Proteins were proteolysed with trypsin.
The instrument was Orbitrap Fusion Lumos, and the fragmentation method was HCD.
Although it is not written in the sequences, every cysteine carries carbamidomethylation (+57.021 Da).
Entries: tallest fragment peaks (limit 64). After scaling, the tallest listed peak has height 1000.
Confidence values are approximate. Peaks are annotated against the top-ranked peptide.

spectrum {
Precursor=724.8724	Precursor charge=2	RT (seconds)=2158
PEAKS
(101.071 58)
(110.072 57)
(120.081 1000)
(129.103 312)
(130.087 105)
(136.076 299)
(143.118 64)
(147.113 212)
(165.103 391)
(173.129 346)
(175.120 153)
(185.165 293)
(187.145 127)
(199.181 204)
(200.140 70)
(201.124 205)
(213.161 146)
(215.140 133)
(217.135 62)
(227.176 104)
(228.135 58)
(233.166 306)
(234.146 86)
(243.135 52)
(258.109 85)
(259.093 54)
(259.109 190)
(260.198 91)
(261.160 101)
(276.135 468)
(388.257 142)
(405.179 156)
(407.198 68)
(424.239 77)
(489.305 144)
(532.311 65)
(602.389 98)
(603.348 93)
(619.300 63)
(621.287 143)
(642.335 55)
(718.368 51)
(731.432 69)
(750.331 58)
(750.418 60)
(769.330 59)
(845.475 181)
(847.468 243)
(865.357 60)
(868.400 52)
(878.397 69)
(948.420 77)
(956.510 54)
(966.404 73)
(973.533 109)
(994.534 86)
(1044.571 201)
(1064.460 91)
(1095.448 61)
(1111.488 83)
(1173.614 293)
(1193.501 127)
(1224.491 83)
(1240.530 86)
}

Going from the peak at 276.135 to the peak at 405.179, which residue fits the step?
The residue matching the gap of 129.044 is glutamate (E), residue mass 129.043.

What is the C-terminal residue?
Lysine, K.

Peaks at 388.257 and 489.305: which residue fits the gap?
The match is threonine (T): gap 101.048, residue mass 101.048.

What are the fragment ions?
147.113  y1 +K
260.198  y2 +L
388.257  y4 +GA
489.305  y5 +T
602.389  y6 +L
731.432  y7 +E
845.475  y8 +N
973.533  y9 +Q
1044.571  y10 +A
1173.614  y11 +E
276.135  b2 +FQ
405.179  b3 +E
129.103  y1-18
130.087  y1-17
956.510  y9-17
642.335  y12-18^2
259.109  b2-17
101.071  immonium Q
120.081  immonium F

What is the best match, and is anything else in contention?
1. FQEAQNELTGALK, probability 99%

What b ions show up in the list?
b2 and b3.